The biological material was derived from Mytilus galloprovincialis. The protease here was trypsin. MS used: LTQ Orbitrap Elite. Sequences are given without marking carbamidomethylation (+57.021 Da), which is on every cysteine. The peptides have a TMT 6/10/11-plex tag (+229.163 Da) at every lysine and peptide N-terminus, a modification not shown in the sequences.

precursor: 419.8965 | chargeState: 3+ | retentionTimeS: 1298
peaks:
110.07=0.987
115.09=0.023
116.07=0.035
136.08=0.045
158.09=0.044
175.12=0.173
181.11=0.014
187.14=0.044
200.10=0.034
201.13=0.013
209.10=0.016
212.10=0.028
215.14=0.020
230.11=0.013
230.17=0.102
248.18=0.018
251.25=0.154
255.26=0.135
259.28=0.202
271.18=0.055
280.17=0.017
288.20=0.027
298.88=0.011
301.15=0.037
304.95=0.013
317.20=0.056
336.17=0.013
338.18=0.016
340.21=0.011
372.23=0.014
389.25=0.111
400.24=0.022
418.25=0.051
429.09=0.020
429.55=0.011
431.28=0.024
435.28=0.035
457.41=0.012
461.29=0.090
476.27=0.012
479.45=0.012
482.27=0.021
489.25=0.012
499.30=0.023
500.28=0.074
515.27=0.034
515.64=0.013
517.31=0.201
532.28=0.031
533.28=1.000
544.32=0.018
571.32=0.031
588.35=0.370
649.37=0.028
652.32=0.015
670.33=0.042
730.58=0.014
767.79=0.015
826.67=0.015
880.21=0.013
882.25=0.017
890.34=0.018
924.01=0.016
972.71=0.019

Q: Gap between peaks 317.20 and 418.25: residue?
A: Gap: 101.05 | Match: threonine (T) | Residue mass: 101.05

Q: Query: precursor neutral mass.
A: 1256.668 Da, the result of (m/z minus 1.00728) times 3.

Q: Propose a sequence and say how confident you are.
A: STDHAQTLR
Estimated probability: 99%

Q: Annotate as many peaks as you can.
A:
110.07,H immonium
158.09,y1-NH3
175.12,y1
181.11,int(HA-CO)
187.14,int(TL-CO)
200.10,int(AQ)
209.10,int(HA)
212.10,int(QT-H2O)
215.14,int(TL)
230.11,int(QT)
230.17,cleaved tag
271.18,y2-NH3
288.20,y2
301.15,int(AQT)
317.20,b1
372.23,y3-NH3
389.25,y3
400.24,b2-H2O
418.25,b2
499.30,y4-H2O
500.28,y4-NH3
515.27,b3-H2O
517.31,y4
533.28,b3
571.32,y5-NH3
588.35,y5
652.32,b4-H2O
670.33,b4

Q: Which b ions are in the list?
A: b1, b2, b3 and b4.

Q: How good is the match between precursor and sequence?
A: The calculated m/z is 419.8965, so the error is +0.1 ppm.

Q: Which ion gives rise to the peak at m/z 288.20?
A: Peak m/z 288.20 -> y2: the last 2 residues (LR), charge 1+.

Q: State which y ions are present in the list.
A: y1, y2, y3, y4 and y5.